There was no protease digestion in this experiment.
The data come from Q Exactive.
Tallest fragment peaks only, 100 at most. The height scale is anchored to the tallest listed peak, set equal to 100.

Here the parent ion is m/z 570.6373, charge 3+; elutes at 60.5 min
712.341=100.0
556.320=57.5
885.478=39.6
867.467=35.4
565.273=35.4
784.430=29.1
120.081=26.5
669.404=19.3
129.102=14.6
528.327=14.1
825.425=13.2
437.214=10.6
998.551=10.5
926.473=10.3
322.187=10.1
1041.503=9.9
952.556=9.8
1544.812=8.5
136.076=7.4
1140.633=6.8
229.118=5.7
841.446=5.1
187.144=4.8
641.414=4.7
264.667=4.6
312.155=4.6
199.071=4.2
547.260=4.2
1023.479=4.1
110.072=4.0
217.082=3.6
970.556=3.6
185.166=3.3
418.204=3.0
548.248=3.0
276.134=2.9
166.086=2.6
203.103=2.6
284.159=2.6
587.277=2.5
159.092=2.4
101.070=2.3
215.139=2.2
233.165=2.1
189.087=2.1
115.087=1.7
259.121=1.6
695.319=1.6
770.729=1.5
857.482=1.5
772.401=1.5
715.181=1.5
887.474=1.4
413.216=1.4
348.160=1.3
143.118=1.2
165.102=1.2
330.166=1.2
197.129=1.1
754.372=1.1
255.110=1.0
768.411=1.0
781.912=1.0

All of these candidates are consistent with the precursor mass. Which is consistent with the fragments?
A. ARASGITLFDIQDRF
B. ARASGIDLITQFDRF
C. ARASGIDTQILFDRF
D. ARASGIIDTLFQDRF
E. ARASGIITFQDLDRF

(D)
Match counts for b and y ions: 6 for A, 9 for B, 6 for C, 14 for D and 7 for E.

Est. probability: 0.99
Peaks accounted for:
* 166.086 = y1
* 322.187 = y2
* 437.214 = y3
* 565.273 = y4
* 712.341 = y5
* 825.425 = y6
* 413.216 = y6++
* 926.473 = y7
* 1041.503 = y8
* 556.320 = b6
* 669.404 = b7
* 784.430 = b8
* 885.478 = b9
* 1544.812 = b14
* 547.260 = y4-H2O
* 548.248 = y4-NH3
* 695.319 = y5-NH3
* 348.160 = y5-NH3++
* 867.467 = b9-H2O
* 528.327 = a6
* 857.482 = a9
* 187.144 = int. TL-CO
* 189.087 = int. DT-CO
* 197.129 = int. TL-H2O
* 199.071 = int. DT-H2O
* 215.139 = int. TL
* 217.082 = int. DT
* 229.118 = int. ID
* 276.134 = int. FQ
* 312.155 = int. IDT-H2O
* 330.166 = int. IDT
* 101.070 = immonium Q
* 120.081 = immonium F